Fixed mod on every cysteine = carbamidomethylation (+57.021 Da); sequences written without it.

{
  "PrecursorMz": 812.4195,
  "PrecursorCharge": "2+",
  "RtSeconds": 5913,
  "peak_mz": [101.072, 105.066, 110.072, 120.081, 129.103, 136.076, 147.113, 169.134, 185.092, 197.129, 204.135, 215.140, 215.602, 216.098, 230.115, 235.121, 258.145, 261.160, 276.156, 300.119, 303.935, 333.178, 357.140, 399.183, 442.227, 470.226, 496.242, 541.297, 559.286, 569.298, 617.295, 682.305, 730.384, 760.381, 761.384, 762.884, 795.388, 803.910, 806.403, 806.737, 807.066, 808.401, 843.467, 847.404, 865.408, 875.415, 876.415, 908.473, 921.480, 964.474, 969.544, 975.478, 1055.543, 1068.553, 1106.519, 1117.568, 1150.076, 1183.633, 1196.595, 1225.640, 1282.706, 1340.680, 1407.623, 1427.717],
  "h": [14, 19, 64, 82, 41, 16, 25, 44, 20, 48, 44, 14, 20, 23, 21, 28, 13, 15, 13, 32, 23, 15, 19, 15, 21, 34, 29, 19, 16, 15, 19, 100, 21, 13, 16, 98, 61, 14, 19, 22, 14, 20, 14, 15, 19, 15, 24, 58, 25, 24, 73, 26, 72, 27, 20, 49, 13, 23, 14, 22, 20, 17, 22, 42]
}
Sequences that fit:
1. VPSDGLFLIGEYEGK (0.99)
PTMs: none | Formula: C75H114N16O24 | Intensity explained: 54% | Bond coverage: 12 of 14 | Species: Mus musculus
Peak assignments:
  682.305 y6
  762.884 y14 2+
  120.081 imm. F
  1055.543 y9
  795.388 y7
  908.473 y8
  197.129 b2
  169.134 a2
  204.135 y2
  1427.717 y13
  129.103 y1-H2O
  470.226 int. PSDGL
  300.119 int. PSD
  496.242 y4
  147.113 y1
  1225.640 y11
  185.092 int. PS
  617.295 int. PSDGLF
  357.140 int. PSDG
  541.297 a6
  1340.680 y12
  136.076 imm. Y
  261.160 int. LF
  569.298 b6
  333.178 y3
  803.910 precursor-NH3 2+
Probably mixed in: TGAIVDVPVGEELLGR [z=2] - b3 230.115, y9 969.544, y11 1183.633, y12 1282.706

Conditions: The specimen is from Mus musculus. MTBE/MeOH/NH4Cl extraction; protein pellet lysed in urea, reduced, alkylated, trypsin digested, C18 desalted; nanoLC Q Exactive HF-X, DDA, positive mode. Sample conditions: genotype: wild type; health: healthy. Proteolysis: trypsin. Run on Q Exactive HF-X, fragmented with HCD.